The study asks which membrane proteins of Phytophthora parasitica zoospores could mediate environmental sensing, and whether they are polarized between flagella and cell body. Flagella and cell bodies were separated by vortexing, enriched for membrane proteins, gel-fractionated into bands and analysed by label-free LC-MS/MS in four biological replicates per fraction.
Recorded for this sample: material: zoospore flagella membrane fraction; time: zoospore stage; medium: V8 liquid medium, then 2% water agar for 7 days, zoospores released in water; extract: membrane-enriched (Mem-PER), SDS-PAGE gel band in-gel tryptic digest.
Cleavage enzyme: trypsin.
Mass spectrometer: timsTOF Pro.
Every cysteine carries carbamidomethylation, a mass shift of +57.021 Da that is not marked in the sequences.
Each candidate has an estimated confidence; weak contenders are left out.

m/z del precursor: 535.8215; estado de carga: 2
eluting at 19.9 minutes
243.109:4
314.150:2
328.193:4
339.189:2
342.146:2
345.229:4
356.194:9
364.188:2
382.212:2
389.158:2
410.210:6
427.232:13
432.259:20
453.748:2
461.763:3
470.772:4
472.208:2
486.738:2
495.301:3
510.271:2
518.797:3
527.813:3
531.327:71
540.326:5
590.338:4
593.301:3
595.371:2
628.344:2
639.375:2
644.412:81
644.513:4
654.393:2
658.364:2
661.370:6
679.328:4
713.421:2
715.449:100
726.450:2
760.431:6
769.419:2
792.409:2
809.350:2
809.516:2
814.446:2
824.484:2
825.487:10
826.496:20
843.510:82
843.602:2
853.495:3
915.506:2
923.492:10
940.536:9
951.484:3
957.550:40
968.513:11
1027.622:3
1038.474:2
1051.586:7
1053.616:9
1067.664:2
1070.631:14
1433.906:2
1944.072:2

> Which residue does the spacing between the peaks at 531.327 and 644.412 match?
Observed difference: 113.085. Matching residue: leucine or isoleucine (L/I). Residue mass: 113.084.

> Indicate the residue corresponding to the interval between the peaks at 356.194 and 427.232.
For a gap of 71.038, the match is alanine (A), with residue mass 71.037.

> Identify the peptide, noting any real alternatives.
INQAIVSGLR
Match probability: 99%

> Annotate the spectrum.
345.229 = y3 +GLR; 432.259 = y4 +S; 531.327 = y5 +V; 644.412 = y6 +I; 715.449 = y7 +A; 843.510 = y8 +Q; 957.550 = y9 +N; 356.194 = b3 +INQ; 427.232 = b4 +A; 1070.631 = prec; 243.109 = NQ internal; 314.150 = NQA internal

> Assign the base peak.
It is y7 at m/z 715.449: the last 7 residues (AIVSGLR), charge 1+.

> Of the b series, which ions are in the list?
b3 and b4.